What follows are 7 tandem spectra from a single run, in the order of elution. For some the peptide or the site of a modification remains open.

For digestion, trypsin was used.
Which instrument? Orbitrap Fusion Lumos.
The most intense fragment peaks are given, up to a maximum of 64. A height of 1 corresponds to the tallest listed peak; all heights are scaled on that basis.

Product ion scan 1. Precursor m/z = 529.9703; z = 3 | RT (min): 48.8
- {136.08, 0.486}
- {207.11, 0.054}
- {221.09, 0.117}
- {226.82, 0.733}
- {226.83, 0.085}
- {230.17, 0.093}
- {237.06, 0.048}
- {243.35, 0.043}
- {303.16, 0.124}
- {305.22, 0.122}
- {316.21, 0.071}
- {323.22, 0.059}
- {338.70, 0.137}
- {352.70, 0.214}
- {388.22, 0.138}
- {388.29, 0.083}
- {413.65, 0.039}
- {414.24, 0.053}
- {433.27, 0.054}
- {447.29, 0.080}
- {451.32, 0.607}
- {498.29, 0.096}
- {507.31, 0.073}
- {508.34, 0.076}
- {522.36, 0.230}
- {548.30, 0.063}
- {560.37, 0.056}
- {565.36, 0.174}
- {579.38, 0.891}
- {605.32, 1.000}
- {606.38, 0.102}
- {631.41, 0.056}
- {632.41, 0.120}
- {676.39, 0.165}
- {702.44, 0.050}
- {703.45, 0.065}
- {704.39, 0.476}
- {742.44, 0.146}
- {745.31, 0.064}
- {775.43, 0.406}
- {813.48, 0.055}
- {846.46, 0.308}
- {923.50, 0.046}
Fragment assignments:
| m/z | ion |
|---|---|
| 451.32 | y1 +K[TMTpro] |
| 522.36 | y2 +A |
| 579.38 | y3 +G |
| 742.44 | y4 +Y |
| 813.48 | y5 +A |
| 548.30 | b2 +[TMTpro]-S[Formyl]Q |
| 605.32 | b3 +G |
| 704.39 | b4 +V |
| 775.43 | b5 +A |
| 846.46 | b6 +A |
| 676.39 | a4 |
| 221.09 | YG internal |
| 136.08 | Imm-Y |
| 305.22 | cleaved tag |
Ranked matches:
* [TMTpro]-S[Formyl]QGVAAYGAK[TMTpro]	high
Mods: a TMTpro tag on the N-terminus, formylation on S1 and a TMTpro tag on K10; Chemical formula: C58[13C]14H116N14[15N]4O21; Calculated monoisotopic mass: 1586.8914 Da; Matched intensity: 62%

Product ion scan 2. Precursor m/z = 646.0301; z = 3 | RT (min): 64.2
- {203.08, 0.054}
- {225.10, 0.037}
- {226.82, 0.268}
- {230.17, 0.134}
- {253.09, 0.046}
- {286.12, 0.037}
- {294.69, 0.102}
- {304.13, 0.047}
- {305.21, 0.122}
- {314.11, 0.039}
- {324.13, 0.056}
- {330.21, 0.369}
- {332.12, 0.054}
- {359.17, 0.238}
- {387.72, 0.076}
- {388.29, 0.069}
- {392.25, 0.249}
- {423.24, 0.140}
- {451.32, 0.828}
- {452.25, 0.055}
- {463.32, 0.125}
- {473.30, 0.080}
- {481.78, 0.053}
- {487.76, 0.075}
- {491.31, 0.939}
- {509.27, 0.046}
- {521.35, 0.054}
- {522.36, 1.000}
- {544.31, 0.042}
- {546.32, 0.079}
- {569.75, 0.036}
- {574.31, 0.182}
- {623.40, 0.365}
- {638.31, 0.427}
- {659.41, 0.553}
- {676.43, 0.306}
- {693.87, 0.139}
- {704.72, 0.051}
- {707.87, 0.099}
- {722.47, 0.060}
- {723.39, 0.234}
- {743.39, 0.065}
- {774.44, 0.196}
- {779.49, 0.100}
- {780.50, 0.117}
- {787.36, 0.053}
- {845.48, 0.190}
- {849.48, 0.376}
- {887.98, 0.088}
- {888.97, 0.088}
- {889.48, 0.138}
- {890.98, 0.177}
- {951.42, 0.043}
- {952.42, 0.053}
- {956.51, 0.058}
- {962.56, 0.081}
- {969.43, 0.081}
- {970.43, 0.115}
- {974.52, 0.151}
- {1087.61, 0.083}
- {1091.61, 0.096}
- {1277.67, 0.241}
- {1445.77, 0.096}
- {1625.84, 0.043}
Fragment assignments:
| m/z | ion |
|---|---|
| 451.32 | y1 +K[TMTpro] |
| 522.36 | y2 +A |
| 330.21 | y3^2+ +H |
| 774.44 | y4 +D |
| 387.72 | y4^2+ |
| 845.48 | y5 +A |
| 423.24 | y5^2+ |
| 974.52 | y6 +E |
| 487.76 | y6^2+ |
| 1087.61 | y7 +L |
| 544.31 | y7^2+ |
| 1445.77 | y10 +PAW[Trp->Kynurenin] |
| 723.39 | y10^2+ |
| 392.25 | b1 +[TMTpro]-S |
| 491.31 | b2 +V |
| 659.41 | b4 +PA |
| 849.48 | b5 +W[Trp->Kynurenin] |
| 962.56 | b6 +L |
| 1091.61 | b7 +E |
| 1277.67 | b9 +AD |
| 707.87 | b10^2+ +H |
| 743.39 | b11^2+ +A |
| 956.51 | y6-H2O |
| 473.30 | b2-H2O |
| 463.32 | a2 |
| 225.10 | DH-CO internal |
| 253.09 | DH internal |
| 324.13 | ADH internal |
| 359.17 | PAW[Trp->Kynurenin] internal |
| 305.21 | cleaved tag |
Ranked matches:
* [TMTpro]-SVPAW[Trp->Kynurenin]LEADHAK[TMTpro]	moderate

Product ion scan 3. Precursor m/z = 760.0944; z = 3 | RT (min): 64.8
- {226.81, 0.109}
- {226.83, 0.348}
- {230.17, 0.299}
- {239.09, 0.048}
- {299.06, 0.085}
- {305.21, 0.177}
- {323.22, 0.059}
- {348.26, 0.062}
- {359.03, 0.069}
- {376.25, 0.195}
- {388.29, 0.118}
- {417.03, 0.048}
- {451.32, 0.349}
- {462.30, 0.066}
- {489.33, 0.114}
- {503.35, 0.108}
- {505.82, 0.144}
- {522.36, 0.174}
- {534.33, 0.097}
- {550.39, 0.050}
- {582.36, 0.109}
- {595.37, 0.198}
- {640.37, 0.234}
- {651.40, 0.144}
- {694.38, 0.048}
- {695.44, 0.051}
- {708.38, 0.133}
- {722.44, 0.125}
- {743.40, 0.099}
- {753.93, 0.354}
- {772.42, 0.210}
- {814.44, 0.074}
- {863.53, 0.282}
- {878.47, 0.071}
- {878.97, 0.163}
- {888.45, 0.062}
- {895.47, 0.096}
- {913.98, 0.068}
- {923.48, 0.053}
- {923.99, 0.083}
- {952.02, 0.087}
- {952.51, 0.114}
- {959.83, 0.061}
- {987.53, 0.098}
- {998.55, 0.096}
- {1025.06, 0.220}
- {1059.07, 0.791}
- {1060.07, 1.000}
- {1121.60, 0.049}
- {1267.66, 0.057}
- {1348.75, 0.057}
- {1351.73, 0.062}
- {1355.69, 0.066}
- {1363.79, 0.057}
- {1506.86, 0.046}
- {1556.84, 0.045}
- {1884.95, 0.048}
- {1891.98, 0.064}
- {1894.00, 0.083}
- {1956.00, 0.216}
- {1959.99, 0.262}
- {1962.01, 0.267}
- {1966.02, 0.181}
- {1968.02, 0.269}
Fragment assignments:
| m/z | ion |
|---|---|
| 451.32 | y1 +K[TMTpro] |
| 582.36 | y2 +M |
| 695.44 | y3 +I |
| 863.53 | y5 +PA |
| 595.37 | y8^2+ +IGR |
| 1506.86 | y11 +TSE |
| 753.93 | y11^2+ |
| 895.47 | y14^2+ +EGD[Dehydrated] |
| 952.02 | y15^2+ +L |
| 376.25 | b1 +[TMTpro]-A |
| 489.33 | b2 +L |
| 772.42 | b5 +EGD[Dehydrated] |
| 708.38 | b11^2+ |
| 348.26 | a1 |
| 305.21 | cleaved tag |
| 952.51 | y15^2+ iso1 |
Ranked matches:
* [TMTpro]-ALEGD[Dehydrated]TSEIGRPAIMK[TMTpro]	low
* [TMTpro]-ALE[Dehydrated]GDTSEIGRPAIMK[TMTpro]	very low
The fragments leave the site open.
Taxon: Bdellovibrio bacteriovorus

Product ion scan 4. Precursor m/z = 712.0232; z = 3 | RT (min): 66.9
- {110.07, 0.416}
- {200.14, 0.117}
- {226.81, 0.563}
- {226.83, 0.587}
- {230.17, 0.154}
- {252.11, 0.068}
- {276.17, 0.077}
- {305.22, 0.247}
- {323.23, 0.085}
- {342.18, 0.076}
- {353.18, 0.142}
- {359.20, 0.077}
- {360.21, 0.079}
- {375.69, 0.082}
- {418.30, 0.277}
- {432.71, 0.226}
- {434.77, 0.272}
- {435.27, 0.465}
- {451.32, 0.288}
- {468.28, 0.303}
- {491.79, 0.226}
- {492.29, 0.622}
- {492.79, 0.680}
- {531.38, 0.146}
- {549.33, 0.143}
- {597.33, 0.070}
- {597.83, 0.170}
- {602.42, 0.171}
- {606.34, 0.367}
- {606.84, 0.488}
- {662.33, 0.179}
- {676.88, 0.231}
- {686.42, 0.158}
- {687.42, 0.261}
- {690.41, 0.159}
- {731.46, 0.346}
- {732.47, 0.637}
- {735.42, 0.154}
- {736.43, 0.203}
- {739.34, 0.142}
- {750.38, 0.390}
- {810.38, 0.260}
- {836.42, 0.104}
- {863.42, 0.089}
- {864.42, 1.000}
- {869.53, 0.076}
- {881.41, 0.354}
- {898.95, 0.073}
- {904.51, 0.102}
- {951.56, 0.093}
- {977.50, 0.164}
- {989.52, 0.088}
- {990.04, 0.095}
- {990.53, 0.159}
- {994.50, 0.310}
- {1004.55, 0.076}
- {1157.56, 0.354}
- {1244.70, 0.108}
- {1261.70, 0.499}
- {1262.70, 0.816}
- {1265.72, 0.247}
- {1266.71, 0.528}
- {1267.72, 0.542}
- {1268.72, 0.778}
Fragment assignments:
| m/z | ion |
|---|---|
| 276.17 | y2 +TR |
| 739.34 | y6 |
| 810.38 | y7 +A |
| 881.41 | y8 +A |
| 994.50 | y9 +L |
| 1157.56 | y10 +Y |
| 468.28 | b1 +[TMTpro]-Y |
| 750.38 | b4 +D[Dehydrated]AN |
| 864.42 | b5 +N |
| 977.50 | b6 +I |
| 836.42 | a5 |
| 305.22 | cleaved tag |
Ranked matches:
* [TMTpro]-YD[Dehydrated]ANNIYLAANYGETR	high
Mods: a TMTpro tag on the N-terminus and dehydration on D2; Chemical formula: C89[13C]7H141N23[15N]2O30; Calculated monoisotopic mass: 2133.0452 Da; Matched intensity: 21%

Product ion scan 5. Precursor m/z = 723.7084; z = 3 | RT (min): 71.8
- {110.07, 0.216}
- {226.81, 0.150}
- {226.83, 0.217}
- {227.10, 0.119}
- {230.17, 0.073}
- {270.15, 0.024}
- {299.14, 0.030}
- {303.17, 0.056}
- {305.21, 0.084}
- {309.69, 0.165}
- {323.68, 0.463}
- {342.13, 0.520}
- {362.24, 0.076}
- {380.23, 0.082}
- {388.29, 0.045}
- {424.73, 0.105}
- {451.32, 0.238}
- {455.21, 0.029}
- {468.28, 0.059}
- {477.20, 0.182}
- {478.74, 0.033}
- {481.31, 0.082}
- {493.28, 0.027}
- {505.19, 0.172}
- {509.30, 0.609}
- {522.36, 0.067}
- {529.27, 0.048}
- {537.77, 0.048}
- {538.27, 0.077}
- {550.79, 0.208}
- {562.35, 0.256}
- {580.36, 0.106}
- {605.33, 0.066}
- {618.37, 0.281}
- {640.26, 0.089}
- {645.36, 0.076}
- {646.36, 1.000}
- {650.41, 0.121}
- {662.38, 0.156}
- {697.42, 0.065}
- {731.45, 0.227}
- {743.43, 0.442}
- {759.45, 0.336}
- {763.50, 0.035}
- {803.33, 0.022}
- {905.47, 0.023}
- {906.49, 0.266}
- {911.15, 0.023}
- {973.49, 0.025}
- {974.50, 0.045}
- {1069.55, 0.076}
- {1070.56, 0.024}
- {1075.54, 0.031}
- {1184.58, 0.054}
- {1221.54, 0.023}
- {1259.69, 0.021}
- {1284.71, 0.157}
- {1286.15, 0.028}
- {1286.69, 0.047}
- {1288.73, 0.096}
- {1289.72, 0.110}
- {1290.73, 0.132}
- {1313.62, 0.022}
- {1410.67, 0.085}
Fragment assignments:
| m/z | ion |
|---|---|
| 451.32 | y1 +K[TMTpro] |
| 580.36 | y2 +T[Formyl] |
| 743.43 | y3 +Y |
| 906.49 | y4 +Y |
| 1069.55 | y5 +Y |
| 1184.58 | y6 +D |
| 1313.62 | y7 +E |
| 1410.67 | y8 +P |
| 362.24 | b1 +[TMTpro]-G |
| 509.30 | b2 +F |
| 646.36 | b3 +H |
| 323.68 | b3^2+ |
| 759.45 | b4 +I |
| 380.23 | b4^2+ |
| 493.28 | b6^2+ +PE |
| 550.79 | b7^2+ +D |
| 562.35 | y2-H2O |
| 481.31 | a2 |
| 618.37 | a3 |
| 731.45 | a4 |
| 227.10 | PE internal |
| 342.13 | PED internal |
| 455.21 | IPED internal |
| 505.19 | PEDY internal |
| 110.07 | Imm-H |
| 305.21 | cleaved tag |
Ranked matches:
* [TMTpro]-GFHIPEDYYYT[Formyl]K[TMTpro]	high
Mods: a TMTpro tag on the N-terminus, formylation on T11 and a TMTpro tag on K12; Chemical formula: C91[13C]14H147N17[15N]4O28; Calculated monoisotopic mass: 2168.1076 Da; Matched intensity: 68%; Taxon: Bdellovibrio bacteriovorus

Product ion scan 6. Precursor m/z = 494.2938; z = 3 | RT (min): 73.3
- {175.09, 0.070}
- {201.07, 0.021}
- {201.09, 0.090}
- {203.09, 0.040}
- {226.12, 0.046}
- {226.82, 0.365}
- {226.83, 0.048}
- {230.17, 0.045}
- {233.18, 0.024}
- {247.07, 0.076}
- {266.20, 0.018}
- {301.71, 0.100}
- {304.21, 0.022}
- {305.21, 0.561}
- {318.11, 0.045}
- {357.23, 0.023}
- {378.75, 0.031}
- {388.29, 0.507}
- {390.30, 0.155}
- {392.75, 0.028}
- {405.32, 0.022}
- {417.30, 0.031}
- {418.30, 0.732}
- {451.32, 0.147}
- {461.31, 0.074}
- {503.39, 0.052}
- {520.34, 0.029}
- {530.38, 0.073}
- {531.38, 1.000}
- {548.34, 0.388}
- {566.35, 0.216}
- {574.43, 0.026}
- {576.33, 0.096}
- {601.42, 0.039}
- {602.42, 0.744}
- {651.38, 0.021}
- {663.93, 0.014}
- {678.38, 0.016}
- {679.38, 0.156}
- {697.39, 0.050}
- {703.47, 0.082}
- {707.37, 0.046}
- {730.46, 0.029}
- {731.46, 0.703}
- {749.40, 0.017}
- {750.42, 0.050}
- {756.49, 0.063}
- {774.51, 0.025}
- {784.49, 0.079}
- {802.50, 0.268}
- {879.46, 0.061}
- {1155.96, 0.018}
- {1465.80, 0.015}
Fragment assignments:
| m/z | ion |
|---|---|
| 451.32 | y1 +K[TMTpro] |
| 548.34 | y2 +D[Dehydrated] |
| 679.38 | y3 +M |
| 750.42 | y4 +A |
| 879.46 | y5 +E |
| 418.30 | b1 +[TMTpro]-L |
| 531.38 | b2 +I |
| 602.42 | b3 +A |
| 731.46 | b4 +E |
| 802.50 | b5 +A |
| 784.49 | b5-H2O |
| 390.30 | a1 |
| 503.39 | a2 |
| 574.43 | a3 |
| 703.47 | a4 |
| 774.51 | a5 |
| 175.09 | AM-CO internal |
| 201.09 | AE internal |
| 203.09 | AM internal |
| 305.21 | cleaved tag |
Ranked matches:
* [TMTpro]-LIAEAMD[Dehydrated]K[TMTpro]	moderate

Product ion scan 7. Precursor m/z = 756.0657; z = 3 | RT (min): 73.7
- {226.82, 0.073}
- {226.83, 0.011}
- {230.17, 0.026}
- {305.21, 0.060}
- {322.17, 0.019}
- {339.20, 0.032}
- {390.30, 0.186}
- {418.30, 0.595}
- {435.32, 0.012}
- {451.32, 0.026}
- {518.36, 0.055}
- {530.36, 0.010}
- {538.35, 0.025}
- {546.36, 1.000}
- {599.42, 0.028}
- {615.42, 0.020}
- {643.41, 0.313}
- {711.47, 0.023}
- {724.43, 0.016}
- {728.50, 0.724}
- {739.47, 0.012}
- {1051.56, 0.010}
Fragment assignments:
| m/z | ion |
|---|---|
| 451.32 | y1 +K[TMTpro] |
| 538.35 | y2 +S |
| 724.43 | y3 +W |
| 1051.56 | b8 |
| 305.21 | cleaved tag |
Ranked matches:
* [TMTpro]-TLGTN[Deamidated]TSAFAGTDWSK[TMTpro]	moderate